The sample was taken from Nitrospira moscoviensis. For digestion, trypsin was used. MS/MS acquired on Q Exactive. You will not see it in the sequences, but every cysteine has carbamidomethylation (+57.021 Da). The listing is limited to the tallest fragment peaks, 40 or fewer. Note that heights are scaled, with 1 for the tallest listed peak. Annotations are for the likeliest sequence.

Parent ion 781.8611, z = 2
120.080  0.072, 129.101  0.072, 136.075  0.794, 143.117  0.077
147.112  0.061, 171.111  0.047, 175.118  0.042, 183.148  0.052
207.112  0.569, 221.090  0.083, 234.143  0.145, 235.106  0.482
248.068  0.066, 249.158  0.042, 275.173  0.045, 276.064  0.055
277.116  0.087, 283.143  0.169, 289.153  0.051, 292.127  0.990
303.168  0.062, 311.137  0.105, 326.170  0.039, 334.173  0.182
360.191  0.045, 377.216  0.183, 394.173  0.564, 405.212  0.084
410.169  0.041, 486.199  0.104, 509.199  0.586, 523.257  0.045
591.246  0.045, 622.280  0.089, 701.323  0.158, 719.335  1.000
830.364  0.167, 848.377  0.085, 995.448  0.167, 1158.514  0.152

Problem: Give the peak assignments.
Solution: 147.112 [y1]; 234.143 [y2]; 394.173 [y3]; 509.199 [y4]; 622.280 [y5]; 719.335 [y6]; 848.377 [y7]; 995.448 [y8]; 1158.514 [y9]; 235.106 [b2]; 292.127 [b3]; 405.212 [b4]; 129.101 [y1-H2O]; 701.323 [y6-H2O]; 830.364 [y7-H2O]; 207.112 [a2]; 377.216 [a4]; 143.117 [internal-GL-CO]; 171.111 [internal-GL]; 221.090 [internal-YG]; 248.068 [internal-CS]; 276.064 [internal-N(deam)C]; 277.116 [internal-FE]; 283.143 [internal-YF-CO]; 311.137 [internal-YF]; 326.170 [internal-PLN(deam)]; 334.173 [internal-YGL]; 486.199 [internal-PLN(deam)C]; 120.080 [immonium F]; 136.075 [immonium Y]

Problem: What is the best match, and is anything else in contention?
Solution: AYGLYFEPLN(deam)CSK
Assignment confidence: secure, 99%